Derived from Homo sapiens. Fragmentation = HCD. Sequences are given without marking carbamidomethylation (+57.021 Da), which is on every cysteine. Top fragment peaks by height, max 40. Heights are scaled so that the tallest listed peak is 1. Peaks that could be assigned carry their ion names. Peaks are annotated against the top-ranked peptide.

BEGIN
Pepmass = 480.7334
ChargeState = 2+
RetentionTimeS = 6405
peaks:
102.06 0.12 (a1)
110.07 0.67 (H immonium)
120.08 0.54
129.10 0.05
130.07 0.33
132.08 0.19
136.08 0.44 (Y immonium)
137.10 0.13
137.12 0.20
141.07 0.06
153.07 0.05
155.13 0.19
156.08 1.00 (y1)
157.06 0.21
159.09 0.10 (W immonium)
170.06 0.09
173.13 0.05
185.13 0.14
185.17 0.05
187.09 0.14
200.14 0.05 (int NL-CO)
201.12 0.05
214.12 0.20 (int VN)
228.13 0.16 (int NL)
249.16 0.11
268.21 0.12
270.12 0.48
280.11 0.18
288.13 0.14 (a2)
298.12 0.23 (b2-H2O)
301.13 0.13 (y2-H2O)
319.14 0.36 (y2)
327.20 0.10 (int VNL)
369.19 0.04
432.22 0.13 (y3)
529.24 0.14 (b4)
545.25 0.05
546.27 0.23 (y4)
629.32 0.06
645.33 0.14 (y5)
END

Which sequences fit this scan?
#1 EWVNLYH (0.99)

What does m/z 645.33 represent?
m/z: 645.33 | Ion: y5 | Description: the last 5 residues (VNLYH), charge 1+

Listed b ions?
b4.

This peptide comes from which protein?
CCR4-NOT transcription complex subunit 1 (CNOT1, A5YKK6), residues 1858 to 1864.